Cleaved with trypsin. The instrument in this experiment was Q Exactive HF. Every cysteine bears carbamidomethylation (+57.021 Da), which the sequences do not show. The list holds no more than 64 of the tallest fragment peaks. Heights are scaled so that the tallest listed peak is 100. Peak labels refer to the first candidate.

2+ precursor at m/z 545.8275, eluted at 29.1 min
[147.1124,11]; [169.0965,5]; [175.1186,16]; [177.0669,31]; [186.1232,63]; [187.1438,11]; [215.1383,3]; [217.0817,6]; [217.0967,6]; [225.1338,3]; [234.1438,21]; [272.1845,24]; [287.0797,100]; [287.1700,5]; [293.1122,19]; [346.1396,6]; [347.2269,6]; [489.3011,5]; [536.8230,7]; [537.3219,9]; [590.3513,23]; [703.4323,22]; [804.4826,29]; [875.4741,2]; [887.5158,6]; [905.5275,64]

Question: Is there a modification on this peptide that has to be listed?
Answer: No, none to report.

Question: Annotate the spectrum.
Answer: y1 (147.1124), b2-NH3 (169.0965), b2 (186.1232), internal-TL-CO (187.1438), internal-TL (215.1383), y2 (234.1438), b3 (287.1700), y3 (347.2269), y5 (489.3011), precursor-H2O++ (536.8230), precursor-H2O++ isotope (537.3219), y6 (590.3513), y7 (703.4323), y8 (804.4826), y9-H2O (887.5158), y9 (905.5275)

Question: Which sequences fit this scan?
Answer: GKTTLTAAISK, probability 99%

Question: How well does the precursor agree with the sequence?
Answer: m/z calculated: 545.8270. Resulting error: +1.0 ppm.

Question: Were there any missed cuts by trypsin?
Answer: The missed-cleavage count is 1, with no cut after K2.